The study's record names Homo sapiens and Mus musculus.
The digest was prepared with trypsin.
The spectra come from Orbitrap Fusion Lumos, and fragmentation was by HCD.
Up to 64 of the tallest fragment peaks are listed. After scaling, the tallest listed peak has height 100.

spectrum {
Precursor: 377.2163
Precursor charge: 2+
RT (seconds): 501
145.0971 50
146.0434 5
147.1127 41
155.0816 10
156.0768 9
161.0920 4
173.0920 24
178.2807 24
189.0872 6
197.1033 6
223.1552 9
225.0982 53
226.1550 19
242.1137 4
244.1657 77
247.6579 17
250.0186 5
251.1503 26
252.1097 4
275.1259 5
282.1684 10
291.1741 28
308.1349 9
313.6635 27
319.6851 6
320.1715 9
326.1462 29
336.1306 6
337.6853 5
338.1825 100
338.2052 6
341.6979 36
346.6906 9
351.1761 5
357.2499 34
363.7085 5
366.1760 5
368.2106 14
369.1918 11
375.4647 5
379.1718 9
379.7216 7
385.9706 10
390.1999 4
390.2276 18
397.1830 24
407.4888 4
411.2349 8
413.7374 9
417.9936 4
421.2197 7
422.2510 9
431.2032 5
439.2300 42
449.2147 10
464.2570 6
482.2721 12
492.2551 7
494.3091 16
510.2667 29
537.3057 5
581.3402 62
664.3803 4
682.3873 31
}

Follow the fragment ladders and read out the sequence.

Precursor: m/z 377.2163; charge: 2+; neutral mass: 752.418 Da.

y ladder (C-terminus first), start = water + proton (19.018):
y1 147.1127: +128.0949 = K
y2 244.1657: +97.0530 = P
y3 357.2499: +113.0842 = L/I
y4 494.3091: +137.0592 = H
y5 581.3402: +87.0311 = S
y6 682.3873: +101.0471 = T
What is left from the last y ion to MH+: 71.04 = A

b ions: N-terminus first, starting mass one proton (1.007):
b2 173.0920: +172.0847 = a gap that may be A + T (this step gives no order)
b4 397.1830: +224.0910 = a gap that may be H + S (this step gives no order)
b5 510.2667: +113.0837 = L/I
How far from the last b ion to MH+ minus water? 225.15 = a gap that may be K + P (this step gives no order)

The matched peptide is ATSHLPK, calculated mass 752.418 Da. Note that the steps do not separate L from I.

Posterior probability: 99%
Ion assignments:
y1 +K: 147.1127
y2 +P: 244.1657
y3 +L: 357.2499
y4 +H: 494.3091
y4^2+: 247.6579
y5 +S: 581.3402
y5^2+: 291.1741
y6 +T: 682.3873
y6^2+: 341.6979
b2 +AT: 173.0920
b4 +SH: 397.1830
b5 +L: 510.2667
y2-H2O: 226.1550
y5-H2O^2+: 282.1684
y6-H2O: 664.3803
b2-H2O: 155.0816
b3-H2O: 242.1137
b4-H2O: 379.1718
b5-H2O: 492.2551
a2: 145.0971
a5: 482.2721
prec-H2O^2+: 368.2106
int(TS-CO): 161.0920
int(TS): 189.0872
int(SH-CO): 197.1033
int(HL-CO): 223.1552
int(SH): 225.0982
int(HL): 251.1503
int(TSH-H2O): 308.1349
int(SHL-H2O): 320.1715
int(TSH): 326.1462
int(SHL): 338.1825
int(TSHL): 439.2300